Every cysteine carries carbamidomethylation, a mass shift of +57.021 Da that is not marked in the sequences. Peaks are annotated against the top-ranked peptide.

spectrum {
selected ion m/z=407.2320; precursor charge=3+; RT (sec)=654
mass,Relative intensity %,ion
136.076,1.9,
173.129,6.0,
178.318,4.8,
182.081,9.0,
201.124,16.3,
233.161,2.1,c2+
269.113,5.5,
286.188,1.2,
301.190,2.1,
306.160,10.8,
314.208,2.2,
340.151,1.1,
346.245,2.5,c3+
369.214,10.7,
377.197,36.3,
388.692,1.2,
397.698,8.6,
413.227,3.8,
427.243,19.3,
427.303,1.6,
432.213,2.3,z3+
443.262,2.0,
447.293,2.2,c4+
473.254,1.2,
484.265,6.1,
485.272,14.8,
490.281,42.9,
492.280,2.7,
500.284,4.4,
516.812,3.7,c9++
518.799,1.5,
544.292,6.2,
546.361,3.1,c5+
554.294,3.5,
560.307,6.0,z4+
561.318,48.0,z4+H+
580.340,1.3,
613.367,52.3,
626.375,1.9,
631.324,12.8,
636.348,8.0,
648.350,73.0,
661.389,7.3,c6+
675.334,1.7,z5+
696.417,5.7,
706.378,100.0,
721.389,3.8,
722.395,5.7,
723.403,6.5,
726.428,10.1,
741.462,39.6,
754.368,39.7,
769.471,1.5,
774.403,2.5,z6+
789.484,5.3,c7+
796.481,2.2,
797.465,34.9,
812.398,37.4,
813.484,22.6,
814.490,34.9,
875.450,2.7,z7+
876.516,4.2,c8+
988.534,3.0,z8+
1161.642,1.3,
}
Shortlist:
* SKLTVDKSRW: 90%
Modifications: none | Formula: C54H90N16O16 | Mass error: +1.7 ppm | Backbone bonds with an ion: 8 of 9 | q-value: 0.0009 | Precursor neutral mass: 1218.674 Da | Residues whose order the peaks leave open: S1-K2

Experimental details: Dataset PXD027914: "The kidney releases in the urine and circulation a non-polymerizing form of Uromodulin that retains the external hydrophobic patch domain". Derived from Homo sapiens. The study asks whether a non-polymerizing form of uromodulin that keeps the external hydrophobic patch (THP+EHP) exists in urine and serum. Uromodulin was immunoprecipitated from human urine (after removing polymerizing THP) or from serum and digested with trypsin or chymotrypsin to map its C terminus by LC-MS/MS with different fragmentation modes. Sample conditions: method: Orbitrap Fusion Lumos, chymotrypsin digest, EThcD. enzyme=chymotrypsin. Tandem mass spectra were obtained by EThcD.